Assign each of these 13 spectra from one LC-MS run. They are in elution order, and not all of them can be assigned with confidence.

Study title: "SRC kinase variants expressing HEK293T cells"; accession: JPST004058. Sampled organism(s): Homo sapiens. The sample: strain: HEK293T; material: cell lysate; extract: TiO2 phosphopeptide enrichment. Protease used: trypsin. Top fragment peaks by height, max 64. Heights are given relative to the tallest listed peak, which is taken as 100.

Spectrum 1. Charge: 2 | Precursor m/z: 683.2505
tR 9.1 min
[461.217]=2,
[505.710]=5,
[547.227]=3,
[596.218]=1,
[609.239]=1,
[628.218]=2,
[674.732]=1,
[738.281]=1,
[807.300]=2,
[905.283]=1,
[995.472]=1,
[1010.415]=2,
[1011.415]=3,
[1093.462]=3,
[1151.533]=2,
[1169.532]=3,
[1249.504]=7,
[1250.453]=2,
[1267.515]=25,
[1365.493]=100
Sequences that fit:
- SST(ph)PRES(ph)PC(cam)GK (confidence 0.90)
Mods: phosphorylation on T3, phosphorylation on S7 and carbamidomethylation on C9; Calculated monoisotopic mass: 1364.4833 Da
Annotated peaks: y4 (461.217), y5 (628.218), y8 (1010.415), y8^2+ (505.710), y9^2+ (596.218), b5 (609.239), b6 (738.281), b7 (905.283), y9-H3PO4 (1093.462), y9-H3PO4^2+ (547.227), b7-H3PO4 (807.300), precursor-NH3^2+ (674.732), precursor (1365.493)

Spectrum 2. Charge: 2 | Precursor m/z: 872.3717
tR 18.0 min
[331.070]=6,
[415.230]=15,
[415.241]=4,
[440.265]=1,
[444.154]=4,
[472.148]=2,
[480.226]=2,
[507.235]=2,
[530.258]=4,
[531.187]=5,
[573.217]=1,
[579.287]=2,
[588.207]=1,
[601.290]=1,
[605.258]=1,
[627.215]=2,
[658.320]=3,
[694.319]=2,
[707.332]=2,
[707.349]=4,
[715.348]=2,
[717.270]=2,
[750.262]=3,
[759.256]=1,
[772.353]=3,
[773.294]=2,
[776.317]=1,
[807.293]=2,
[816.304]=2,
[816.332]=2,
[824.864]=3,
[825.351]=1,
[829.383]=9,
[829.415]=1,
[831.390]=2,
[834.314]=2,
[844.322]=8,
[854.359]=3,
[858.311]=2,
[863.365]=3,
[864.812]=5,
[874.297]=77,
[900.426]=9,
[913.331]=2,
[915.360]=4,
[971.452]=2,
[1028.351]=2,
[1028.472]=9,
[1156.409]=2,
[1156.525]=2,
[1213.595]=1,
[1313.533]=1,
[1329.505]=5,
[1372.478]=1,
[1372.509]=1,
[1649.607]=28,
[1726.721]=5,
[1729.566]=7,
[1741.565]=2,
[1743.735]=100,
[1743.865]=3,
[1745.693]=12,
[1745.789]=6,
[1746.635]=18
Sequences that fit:
- SY(ph)LSGGAGAAGGGGADPGNK (confidence 0.99)
Mods: phosphorylation on Y2; Calculated monoisotopic mass: 1742.7261 Da
Annotated peaks: y4 (415.230), y5 (530.258), y6 (601.290), y7 (658.320), y8 (715.348), y9 (772.353), y10 (829.383), y11 (900.426), y12 (971.452), y13 (1028.472), y15 (1156.525), y18^2+ (707.332), b2 (331.070), b3 (444.154), b4 (531.187), b5 (588.207), b8 (773.294), b9 (844.322), b10 (915.360), b16 (1329.505), b6-H2O (627.215), a9 (816.332), precursor-H2O^2+ (863.365), precursor (1743.735)

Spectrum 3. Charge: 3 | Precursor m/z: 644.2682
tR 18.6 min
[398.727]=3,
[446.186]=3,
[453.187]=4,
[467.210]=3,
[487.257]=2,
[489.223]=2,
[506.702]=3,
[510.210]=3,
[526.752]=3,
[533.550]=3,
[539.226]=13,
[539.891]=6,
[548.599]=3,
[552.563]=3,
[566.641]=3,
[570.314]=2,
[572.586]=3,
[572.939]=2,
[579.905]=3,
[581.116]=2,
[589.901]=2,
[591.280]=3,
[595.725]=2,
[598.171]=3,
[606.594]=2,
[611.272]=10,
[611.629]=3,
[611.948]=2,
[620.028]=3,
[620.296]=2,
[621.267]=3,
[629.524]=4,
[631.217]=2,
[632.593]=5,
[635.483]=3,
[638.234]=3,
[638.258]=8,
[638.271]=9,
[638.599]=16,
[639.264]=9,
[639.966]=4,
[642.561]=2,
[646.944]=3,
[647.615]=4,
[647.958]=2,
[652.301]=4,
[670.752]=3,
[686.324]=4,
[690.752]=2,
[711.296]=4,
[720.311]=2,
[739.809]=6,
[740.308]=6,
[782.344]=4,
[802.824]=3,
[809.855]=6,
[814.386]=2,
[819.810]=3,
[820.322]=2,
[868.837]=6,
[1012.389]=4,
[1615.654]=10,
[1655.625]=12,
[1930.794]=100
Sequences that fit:
- EWHGPPSQGPSY(ph)HDTR (confidence 0.85)
Mods: phosphorylation on Y12; Calculated monoisotopic mass: 1929.7795 Da
Annotated peaks: y8 (1012.389), y8^2+ (506.702), y12^2+ (711.296), y13^2+ (739.809), y14 (1615.654), y14^3+ (539.226), b3 (453.187), b4 (510.210), b14 (1655.625), b14-NH3^2+ (819.810), precursor-H2O^3+ (638.258), precursor-NH3^3+ (638.599), precursor (1930.794), y13^2+ M+1 (740.308)

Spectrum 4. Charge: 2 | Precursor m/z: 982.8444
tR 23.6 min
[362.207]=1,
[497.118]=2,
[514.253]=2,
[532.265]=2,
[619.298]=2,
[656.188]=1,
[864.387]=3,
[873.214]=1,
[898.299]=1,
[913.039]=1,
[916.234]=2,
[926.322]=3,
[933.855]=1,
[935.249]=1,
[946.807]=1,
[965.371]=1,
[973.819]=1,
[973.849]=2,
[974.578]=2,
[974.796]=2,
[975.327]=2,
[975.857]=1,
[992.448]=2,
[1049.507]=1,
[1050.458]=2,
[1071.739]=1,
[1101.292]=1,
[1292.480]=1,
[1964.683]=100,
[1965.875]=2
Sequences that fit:
- GGGGSGGY(ph)Y(ph)GQGGMSGGGWR (confidence 0.70)
- GGGGS(ph)GGYY(ph)GQGGMSGGGWR (confidence 0.15)
Annotated peaks (top candidate): y5 (532.265), y6 (619.298), y9 (864.387), y10 (992.448), y12 (1292.480), b9 (916.234), b11 (1101.292), precursor-H3PO4^2+ (933.855), precursor-H2O^2+ (973.849), precursor (1964.683)

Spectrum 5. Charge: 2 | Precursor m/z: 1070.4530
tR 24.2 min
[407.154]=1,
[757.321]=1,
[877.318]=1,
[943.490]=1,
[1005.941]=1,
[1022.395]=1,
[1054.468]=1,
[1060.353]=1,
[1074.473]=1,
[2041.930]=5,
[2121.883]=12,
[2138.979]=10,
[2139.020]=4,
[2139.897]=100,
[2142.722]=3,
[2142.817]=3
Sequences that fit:
- ESRDY(ph)DVDHPGEADSVLR (confidence 0.40)
- ES(ph)RDYDVDHPGEADSVLR (confidence 0.20)
Annotated peaks (top candidate): y9 (943.490), y17^2+ (1005.941), b8 (1060.353), b15^2+ (877.318), precursor (2139.897)

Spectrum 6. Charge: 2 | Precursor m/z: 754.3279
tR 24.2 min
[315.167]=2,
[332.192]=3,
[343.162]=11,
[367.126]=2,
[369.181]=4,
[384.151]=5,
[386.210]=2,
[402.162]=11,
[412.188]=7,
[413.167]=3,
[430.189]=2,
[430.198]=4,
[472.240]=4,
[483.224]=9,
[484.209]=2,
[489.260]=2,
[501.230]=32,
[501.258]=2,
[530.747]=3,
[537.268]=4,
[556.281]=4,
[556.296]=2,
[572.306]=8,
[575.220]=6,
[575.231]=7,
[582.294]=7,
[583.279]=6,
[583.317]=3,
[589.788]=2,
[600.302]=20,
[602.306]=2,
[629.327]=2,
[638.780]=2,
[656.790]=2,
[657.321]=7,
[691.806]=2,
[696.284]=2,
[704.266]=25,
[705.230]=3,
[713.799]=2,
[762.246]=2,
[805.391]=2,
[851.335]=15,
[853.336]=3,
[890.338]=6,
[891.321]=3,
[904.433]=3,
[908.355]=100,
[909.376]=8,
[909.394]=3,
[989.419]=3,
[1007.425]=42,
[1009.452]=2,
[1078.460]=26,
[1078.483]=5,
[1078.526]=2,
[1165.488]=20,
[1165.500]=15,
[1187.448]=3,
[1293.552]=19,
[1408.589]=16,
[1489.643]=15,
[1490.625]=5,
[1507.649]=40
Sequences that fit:
- VDQSAVGFEY(ph)QGK (confidence 0.99)
Mods: phosphorylation on Y10; Calculated monoisotopic mass: 1506.6392 Da
Annotated peaks: y3 (332.192), y4 (575.220), y5 (704.266), y6 (851.335), y7 (908.355), y8 (1007.425), y9 (1078.460), y10 (1165.488), y11 (1293.552), y12 (1408.589), b3 (343.162), b4 (430.198), b5 (501.230), b6 (600.302), b7 (657.321), y7-H2O (890.338), y7-NH3 (891.321), y8-H2O (989.419), y12-NH3^2+ (696.284), b4-H2O (412.188), b4-NH3 (413.167), b5-H2O (483.224), b5-NH3 (484.209), b6-H2O (582.294), a3 (315.167), a6 (572.306), a7 (629.327), precursor (1507.649), internal-DQSA (402.162)

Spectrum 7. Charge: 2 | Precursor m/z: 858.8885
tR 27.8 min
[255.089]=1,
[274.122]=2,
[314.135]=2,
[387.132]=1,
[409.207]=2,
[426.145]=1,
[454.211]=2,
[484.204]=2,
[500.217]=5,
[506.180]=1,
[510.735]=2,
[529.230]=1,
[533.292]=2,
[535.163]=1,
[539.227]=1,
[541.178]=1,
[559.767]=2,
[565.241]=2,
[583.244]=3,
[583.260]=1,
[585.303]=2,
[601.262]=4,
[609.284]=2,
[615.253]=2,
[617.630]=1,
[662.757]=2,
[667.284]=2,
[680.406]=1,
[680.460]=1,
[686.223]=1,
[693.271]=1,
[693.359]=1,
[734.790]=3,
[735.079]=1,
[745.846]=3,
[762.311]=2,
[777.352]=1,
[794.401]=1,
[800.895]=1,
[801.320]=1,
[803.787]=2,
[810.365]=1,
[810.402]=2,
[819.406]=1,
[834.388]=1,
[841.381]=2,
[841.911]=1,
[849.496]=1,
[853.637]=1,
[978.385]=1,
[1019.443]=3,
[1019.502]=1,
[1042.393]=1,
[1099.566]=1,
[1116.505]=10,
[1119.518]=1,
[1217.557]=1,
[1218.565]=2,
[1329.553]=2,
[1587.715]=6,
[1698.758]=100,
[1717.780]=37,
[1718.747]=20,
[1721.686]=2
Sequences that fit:
- EPC(cam)ITPSGITY(ph)DRK (confidence 0.80)
- EPC(cam)ITPSGIT(ph)YDRK (confidence 0.10)
Annotated peaks (top candidate): y5 (762.311), y8 (1019.443), y9 (1116.505), y10 (1217.557), y10^2+ (609.284), y12^2+ (745.846), y13 (1587.715), b3 (387.132), b4 (500.217), b5 (601.262), b5-H2O (583.260)

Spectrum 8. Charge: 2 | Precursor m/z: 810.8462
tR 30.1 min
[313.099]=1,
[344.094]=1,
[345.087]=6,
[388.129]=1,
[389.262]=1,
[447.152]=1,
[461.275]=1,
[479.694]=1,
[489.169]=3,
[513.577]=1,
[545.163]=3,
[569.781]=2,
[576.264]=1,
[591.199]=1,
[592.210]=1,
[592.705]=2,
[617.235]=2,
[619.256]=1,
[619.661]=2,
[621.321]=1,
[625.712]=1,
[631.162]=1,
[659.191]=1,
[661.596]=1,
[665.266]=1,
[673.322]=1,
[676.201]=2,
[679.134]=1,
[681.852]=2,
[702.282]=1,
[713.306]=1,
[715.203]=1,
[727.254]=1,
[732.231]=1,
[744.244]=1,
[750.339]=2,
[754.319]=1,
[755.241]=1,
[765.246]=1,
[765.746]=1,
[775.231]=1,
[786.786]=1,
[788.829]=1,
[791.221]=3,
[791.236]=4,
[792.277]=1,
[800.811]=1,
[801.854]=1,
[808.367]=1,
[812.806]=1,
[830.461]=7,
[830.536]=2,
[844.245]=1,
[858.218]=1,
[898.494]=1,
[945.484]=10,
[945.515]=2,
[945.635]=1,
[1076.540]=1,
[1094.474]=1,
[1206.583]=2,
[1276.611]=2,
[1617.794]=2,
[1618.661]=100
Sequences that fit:
- TY(ph)AEMDPTTAALEK (confidence 0.90)
Mods: phosphorylation on Y2; Calculated monoisotopic mass: 1619.6790 Da
Annotated peaks: y8 (830.461), y9 (945.484), y10 (1076.540), y12 (1276.611), b2 (345.087), b4 (545.163), b5 (676.201), b6 (791.236), a3 (388.129), precursor-H2O^2+ (801.854)

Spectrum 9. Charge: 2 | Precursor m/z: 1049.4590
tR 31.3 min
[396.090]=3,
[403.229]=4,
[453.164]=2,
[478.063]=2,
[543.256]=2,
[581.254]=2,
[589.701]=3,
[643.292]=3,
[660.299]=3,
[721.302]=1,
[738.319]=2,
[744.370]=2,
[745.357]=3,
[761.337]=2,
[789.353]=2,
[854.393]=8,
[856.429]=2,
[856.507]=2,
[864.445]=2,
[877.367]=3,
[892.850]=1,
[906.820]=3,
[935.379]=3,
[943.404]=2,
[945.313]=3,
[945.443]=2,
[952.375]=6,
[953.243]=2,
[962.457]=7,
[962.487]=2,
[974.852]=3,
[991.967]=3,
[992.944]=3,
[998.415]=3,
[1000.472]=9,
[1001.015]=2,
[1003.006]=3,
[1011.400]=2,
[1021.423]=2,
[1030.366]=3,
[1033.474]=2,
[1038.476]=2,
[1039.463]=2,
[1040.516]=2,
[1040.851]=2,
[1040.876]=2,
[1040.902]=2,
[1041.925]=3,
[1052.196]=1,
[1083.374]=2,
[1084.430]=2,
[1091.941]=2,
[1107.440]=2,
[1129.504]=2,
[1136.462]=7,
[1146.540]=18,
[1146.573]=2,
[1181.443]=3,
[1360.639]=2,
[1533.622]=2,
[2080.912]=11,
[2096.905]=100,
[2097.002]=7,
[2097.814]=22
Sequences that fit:
- NVS(ph)AGTQDVPSPPSDYVER (confidence 0.30)
- NVSAGT(ph)QDVPSPPSDYVER (confidence 0.30)
Annotated peaks (top candidate): y3 (403.229), y8 (962.457), y10 (1146.540), y12 (1360.639), b9 (952.375), b11 (1136.462), b9-H3PO4 (854.393), b11-H3PO4 (1038.476), precursor-H3PO4^2+ (1000.472), internal-PSPPSD (581.254)

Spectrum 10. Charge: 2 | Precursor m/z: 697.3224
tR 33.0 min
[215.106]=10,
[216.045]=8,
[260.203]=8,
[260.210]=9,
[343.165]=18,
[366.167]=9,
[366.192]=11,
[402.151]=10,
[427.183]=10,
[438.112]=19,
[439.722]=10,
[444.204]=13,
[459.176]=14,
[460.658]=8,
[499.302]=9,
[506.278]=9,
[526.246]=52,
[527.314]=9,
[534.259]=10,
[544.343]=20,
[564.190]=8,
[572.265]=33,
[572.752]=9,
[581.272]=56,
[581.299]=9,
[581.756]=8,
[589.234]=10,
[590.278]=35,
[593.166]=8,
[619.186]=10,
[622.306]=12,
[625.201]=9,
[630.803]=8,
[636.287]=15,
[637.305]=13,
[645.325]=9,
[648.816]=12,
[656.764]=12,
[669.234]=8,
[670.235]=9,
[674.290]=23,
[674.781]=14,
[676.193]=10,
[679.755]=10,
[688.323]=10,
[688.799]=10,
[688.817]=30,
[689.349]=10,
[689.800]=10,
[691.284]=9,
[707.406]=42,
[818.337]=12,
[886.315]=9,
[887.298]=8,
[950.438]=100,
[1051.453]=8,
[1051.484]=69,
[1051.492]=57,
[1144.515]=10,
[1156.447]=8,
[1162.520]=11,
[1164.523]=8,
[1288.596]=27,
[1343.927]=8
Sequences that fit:
- DVQTY(ph)YGQVLK (confidence 0.99)
Mods: phosphorylation on Y5; Calculated monoisotopic mass: 1392.6326 Da
Annotated peaks: y5 (544.343), y6 (707.406), y7 (950.438), y8 (1051.484), y8^2+ (526.246), y9^2+ (590.278), b2 (215.106), b3 (343.165), b4 (444.204), y5-NH3 (527.314), y9-NH3 (1162.520), y9-H2O^2+ (581.272), y9-NH3^2+ (581.756), y10-H2O^2+ (630.803), b4-NH3 (427.183), b5-H2O (669.234), precursor-H2O^2+ (688.323), precursor-NH3^2+ (688.817)

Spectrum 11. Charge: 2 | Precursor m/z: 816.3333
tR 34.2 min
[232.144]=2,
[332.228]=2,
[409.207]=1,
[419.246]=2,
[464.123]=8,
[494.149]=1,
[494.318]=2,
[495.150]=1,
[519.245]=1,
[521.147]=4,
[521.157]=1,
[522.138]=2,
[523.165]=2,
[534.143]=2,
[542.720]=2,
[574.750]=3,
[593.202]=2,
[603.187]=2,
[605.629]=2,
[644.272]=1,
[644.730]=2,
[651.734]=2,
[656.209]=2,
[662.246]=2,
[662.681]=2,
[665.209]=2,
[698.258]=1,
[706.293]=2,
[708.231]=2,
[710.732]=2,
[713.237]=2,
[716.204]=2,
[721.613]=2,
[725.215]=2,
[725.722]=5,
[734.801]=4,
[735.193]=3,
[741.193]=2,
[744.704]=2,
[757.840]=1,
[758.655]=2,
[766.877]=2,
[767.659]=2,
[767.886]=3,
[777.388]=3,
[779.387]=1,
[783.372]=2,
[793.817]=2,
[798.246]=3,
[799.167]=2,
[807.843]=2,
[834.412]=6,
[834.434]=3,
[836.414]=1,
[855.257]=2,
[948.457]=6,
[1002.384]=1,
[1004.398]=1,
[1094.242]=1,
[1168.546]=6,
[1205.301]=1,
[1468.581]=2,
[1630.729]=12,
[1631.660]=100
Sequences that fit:
- YGY(ph)GYNGMDLSVGR (confidence 0.99)
Mods: phosphorylation on Y3; Calculated monoisotopic mass: 1630.6487 Da
Annotated peaks: y2 (232.144), y7 (777.388), y8 (834.412), y9 (948.457), y11 (1168.546), y12^2+ (706.293), y13 (1468.581), y13^2+ (734.801), b3 (464.123), b4 (521.147), b6 (798.246), b7 (855.257), precursor (1631.660)

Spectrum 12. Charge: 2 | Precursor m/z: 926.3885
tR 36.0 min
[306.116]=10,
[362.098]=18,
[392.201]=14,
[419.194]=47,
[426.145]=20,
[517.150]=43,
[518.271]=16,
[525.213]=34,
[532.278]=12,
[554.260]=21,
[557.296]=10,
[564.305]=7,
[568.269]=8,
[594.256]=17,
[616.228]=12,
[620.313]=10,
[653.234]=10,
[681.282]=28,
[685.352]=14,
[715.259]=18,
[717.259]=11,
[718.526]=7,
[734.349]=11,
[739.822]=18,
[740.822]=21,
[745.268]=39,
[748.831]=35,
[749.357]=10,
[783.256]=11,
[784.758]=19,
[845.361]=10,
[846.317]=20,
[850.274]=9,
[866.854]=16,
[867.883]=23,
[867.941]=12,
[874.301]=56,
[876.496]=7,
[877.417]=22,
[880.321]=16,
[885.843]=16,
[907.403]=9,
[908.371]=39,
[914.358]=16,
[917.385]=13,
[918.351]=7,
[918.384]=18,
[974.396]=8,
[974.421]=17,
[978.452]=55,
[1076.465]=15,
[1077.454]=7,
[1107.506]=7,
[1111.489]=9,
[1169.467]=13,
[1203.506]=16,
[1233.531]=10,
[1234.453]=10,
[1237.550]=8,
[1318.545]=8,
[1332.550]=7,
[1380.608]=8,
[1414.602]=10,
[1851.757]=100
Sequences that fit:
- Y(ph)IC(cam)VEEPFDGTNTAR (confidence 0.90)
Mods: phosphorylation on Y1 and carbamidomethylation on C3; Calculated monoisotopic mass: 1850.7546 Da
Annotated peaks: y7 (734.349), y9 (978.452), y10 (1107.506), y10^2+ (554.260), b3 (517.150), b4 (616.228), b5 (745.268), b6 (874.301), y13-NH3^2+ (739.822), a6 (846.317), precursor-H2O^2+ (917.385), precursor (1851.757)

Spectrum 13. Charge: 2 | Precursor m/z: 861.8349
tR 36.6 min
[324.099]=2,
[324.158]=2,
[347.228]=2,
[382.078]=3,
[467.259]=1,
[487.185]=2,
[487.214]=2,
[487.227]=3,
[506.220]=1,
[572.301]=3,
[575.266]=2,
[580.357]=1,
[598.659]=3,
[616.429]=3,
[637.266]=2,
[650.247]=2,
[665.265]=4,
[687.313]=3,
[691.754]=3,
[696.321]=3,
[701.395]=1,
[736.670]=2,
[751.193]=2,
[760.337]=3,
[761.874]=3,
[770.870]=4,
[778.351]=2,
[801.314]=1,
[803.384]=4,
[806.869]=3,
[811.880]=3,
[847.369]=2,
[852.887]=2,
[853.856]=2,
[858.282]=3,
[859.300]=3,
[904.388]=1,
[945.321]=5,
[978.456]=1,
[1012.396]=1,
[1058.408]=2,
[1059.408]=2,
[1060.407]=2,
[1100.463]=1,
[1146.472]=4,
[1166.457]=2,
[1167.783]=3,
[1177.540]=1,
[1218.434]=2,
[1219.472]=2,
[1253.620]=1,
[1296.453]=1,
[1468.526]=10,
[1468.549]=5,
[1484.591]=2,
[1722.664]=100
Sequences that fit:
- (ac)-ETSSMLS(ph)SLNDEC(cam)K (confidence 0.30)
- (ac)-ETSSMLSS(ph)LNDEC(cam)K (confidence 0.20)
- (ac)-ETSS(ph)MLSSLNDEC(cam)K (confidence 0.05)
Annotated peaks (top candidate): y5 (665.265), y6 (778.351), b7 (858.282), b8 (945.321), b9 (1058.408), y6-H2O (760.337), y7-H2O (847.369), precursor (1722.664), b9 M+1 (1059.408), b9 M+2 (1060.407)